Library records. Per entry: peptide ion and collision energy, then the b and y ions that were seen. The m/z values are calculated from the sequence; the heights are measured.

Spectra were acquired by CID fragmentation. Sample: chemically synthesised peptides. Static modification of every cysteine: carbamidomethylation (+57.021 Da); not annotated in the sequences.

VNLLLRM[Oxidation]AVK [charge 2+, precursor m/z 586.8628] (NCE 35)
[214.119] 26 [b2], [246.181] 9 [y2], [310.681] 1 [y5++],
[317.218] 4 [y3], [327.203] 26 [b3], [355.240] 2 [b6++],
[367.223] 1 [y6++], [423.765] 10 [y7++], [428.757] 5 [b7++],
[440.287] 9 [b4], [464.254] 32 [y4], [480.307] 29 [y8++],
[513.810] 14 [b9++], [537.329] 30 [y9++], [553.371] 8 [b5],
[620.355] 18 [y5], [709.472] 12 [b6], [733.439] 31 [y6],
[846.523] 22 [y7], [856.507] 5 [b7], [927.544] 36 [b8],
[959.607] 11 [y8], [1026.613] 100 [b9]

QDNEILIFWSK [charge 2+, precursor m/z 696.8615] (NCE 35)
[234.145] 6 [y2], [244.093] 10 [b2], [340.692] 8 [y5++],
[358.136] 8 [b3], [397.234] 6 [y6++], [420.224] 23 [y3],
[453.776] 10 [y7++], [487.178] 19 [b4], [518.297] 8 [y8++],
[567.293] 100 [y4], [575.319] 17 [y9++], [600.262] 17 [b5],
[632.832] 17 [y10++], [680.377] 79 [y5], [713.346] 6 [b6],
[793.461] 67 [y6], [826.430] 10 [b7], [906.545] 38 [y7],
[973.499] 6 [b8], [1035.587] 10 [y8], [1149.630] 17 [y9],
[1159.578] 8 [b9], [1246.610] 25 [b10]

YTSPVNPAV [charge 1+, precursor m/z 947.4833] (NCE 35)
[286.176] 6 [y3], [400.219] 24 [y4], [449.203] 2 [b4],
[499.287] 3 [y5], [548.271] 7 [b5], [596.340] 100 [y6],
[662.314] 95 [b6], [683.372] 68 [y7], [759.367] 12 [b7],
[784.420] 4 [y8], [830.404] 63 [b8]

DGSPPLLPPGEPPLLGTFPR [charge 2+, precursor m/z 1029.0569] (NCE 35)
[567.277] 3 [b6], [577.309] 1 [y5], [680.361] 43 [b7],
[689.380] 9 [y13++], [690.393] 5 [y6], [777.414] 1 [b8],
[899.517] 18 [y17++], [900.530] 12 [y8], [943.033] 1 [y18++],
[971.543] 8 [y19++], [997.583] 14 [y9], [1060.531] 5 [b11],
[1183.647] 2 [y11], [1280.700] 3 [y12], [1377.753] 100 [y13],
[1490.837] 4 [y14]

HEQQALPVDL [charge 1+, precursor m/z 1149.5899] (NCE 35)
[395.167] 2 [b3], [443.250] 4 [y4], [523.226] 5 [b4],
[556.334] 1 [y5], [594.263] 15 [b5], [707.347] 100 [b6],
[755.430] 1 [y7], [804.400] 1 [b7], [883.488] 2 [y8],
[903.468] 17 [b8], [1018.495] 47 [b9]

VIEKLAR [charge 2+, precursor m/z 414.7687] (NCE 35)
[175.119] 4 [y1], [213.160] 19 [b2], [246.156] 7 [y2],
[308.692] 11 [y5++], [342.202] 4 [b3], [359.240] 17 [y3],
[365.235] 34 [y6++], [470.297] 2 [b4], [487.335] 26 [y4],
[583.381] 3 [b5], [616.378] 100 [y5], [654.419] 3 [b6],
[729.462] 5 [y6]

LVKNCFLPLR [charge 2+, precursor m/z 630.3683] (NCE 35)
[213.160] 1 [b2], [341.255] 1 [b3], [385.256] 31 [y3],
[438.244] 1 [b7++], [455.298] 7 [b4], [498.340] 9 [y4],
[524.292] 100 [y8++], [573.826] 9 [y9++], [615.328] 5 [b5],
[645.408] 9 [y5], [762.397] 4 [b6], [805.439] 17 [y6],
[875.481] 16 [b7], [919.482] 52 [y7], [1047.577] 14 [y8],
[1085.618] 3 [b9]

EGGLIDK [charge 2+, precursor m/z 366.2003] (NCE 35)
[147.113] 4 [y1], [244.093] 2 [b3], [262.140] 59 [y2],
[273.168] 1 [y5++], [357.177] 100 [b4], [375.224] 35 [y3],
[545.329] 1 [y5]

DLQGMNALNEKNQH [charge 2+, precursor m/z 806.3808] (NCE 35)
[284.135] 3 [y2], [357.177] 3 [b3], [398.178] 14 [y3],
[414.198] 10 [b4], [441.725] 2 [y7++], [477.244] 2 [y8++],
[526.273] 20 [y4], [534.265] 5 [y9++], [545.239] 8 [b5],
[599.785] 7 [y10++], [607.795] 5 [b11++], [628.296] 27 [y11++],
[655.316] 15 [y5], [659.282] 7 [b6], [664.817] 5 [b12++],
[692.325] 71 [y12++], [728.846] 14 [b13++], [730.319] 24 [b7],
[748.867] 100 [y13++], [769.359] 46 [y6], [843.403] 14 [b8],
[882.443] 22 [y7], [953.480] 24 [y8], [957.446] 3 [b9],
[1067.523] 29 [y9], [1086.488] 14 [b10], [1198.563] 8 [y10],
[1214.583] 5 [b11], [1255.585] 19 [y11], [1328.626] 7 [b12],
[1456.685] 36 [b13]

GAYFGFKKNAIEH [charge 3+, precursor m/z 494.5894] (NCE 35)
[156.077] 5 [y1], [285.119] 2 [y2], [292.129] 14 [b3],
[356.193] 5 [y6++], [386.195] 2 [b7++], [398.203] 7 [y3],
[420.240] 5 [y7++], [439.198] 3 [b4], [450.242] 2 [b8++],
[469.241] 6 [y4], [507.264] 1 [b9++], [522.285] 59 [y9++],
[542.782] 1 [b10++], [583.283] 7 [y5], [595.819] 77 [y10++],
[599.324] 2 [b11++], [643.287] 2 [b6], [663.846] 10 [b12++],
[677.351] 100 [y11++], [711.378] 5 [y6], [712.870] 2 [y12++],
[771.382] 1 [b7], [899.477] 2 [b8]

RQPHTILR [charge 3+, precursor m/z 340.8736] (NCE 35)
[175.119] 8 [y1], [201.147] 2 [y3++], [251.671] 12 [y4++],
[260.143] 100 [b4++], [285.167] 8 [b2], [288.203] 49 [y2],
[310.667] 54 [b5++], [367.209] 5 [b6++], [368.727] 5 [y6++],
[401.287] 51 [y3], [423.751] 17 [b7++], [432.756] 19 [y7++],
[502.335] 98 [y4], [519.279] 14 [b4], [620.326] 2 [b5]

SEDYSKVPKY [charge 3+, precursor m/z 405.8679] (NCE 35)
[182.081] 5 [y1], [217.082] 17 [b2], [253.652] 2 [y4++],
[310.176] 2 [y2], [332.109] 4 [b3], [355.653] 2 [b6++],
[361.216] 2 [y6++], [442.747] 15 [y7++], [495.172] 1 [b4],
[500.261] 100 [y8++], [506.297] 4 [y4], [517.761] 2 [b9++],
[564.782] 13 [y9++], [582.204] 2 [b5], [710.299] 3 [b6],
[721.424] 2 [y6]

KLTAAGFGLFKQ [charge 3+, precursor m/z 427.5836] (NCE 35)
[147.076] 18 [y1], [211.624] 2 [y3++], [242.186] 1 [b2],
[268.166] 15 [y4++], [275.171] 10 [y2], [296.676] 31 [y5++],
[343.234] 3 [b3], [345.203] 21 [b7++], [370.211] 10 [y6++],
[373.713] 25 [b8++], [398.721] 6 [y7++], [414.271] 4 [b4],
[422.240] 10 [y3], [485.308] 7 [b5], [503.790] 7 [b10++],
[535.324] 20 [y4], [542.330] 28 [b6], [567.837] 100 [b11++],
[576.824] 4 [y11++], [592.345] 45 [y5], [689.398] 25 [b7],
[746.420] 24 [b8], [859.504] 5 [b9], [1006.572] 12 [b10]

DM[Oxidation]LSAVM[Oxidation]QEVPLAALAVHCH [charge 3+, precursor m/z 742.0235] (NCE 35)
[263.070] 10 [b2], [312.140] 2 [y5++], [316.107] 1 [y2],
[376.154] 8 [b3], [439.719] 2 [y8++], [453.166] 3 [y3],
[463.186] 5 [b4], [496.261] 1 [y9++], [534.223] 3 [b5],
[544.787] 5 [y10++], [552.235] 4 [y4], [594.321] 4 [y11++],
[623.272] 5 [y5], [633.291] 9 [b6], [658.843] 5 [y12++],
[722.872] 14 [y13++], [780.327] 3 [b7], [796.390] 50 [y14++],
[807.393] 4 [y7], [845.924] 54 [y15++], [878.430] 3 [y8],
[881.442] 57 [y16++], [908.385] 3 [b8], [924.958] 100 [y17++],
[954.982] 2 [b18++], [981.500] 62 [y18++], [991.514] 2 [y9],
[1034.997] 2 [b19++], [1037.428] 3 [b9], [1088.567] 11 [y10],
[1136.496] 3 [b10], [1187.635] 1 [y11]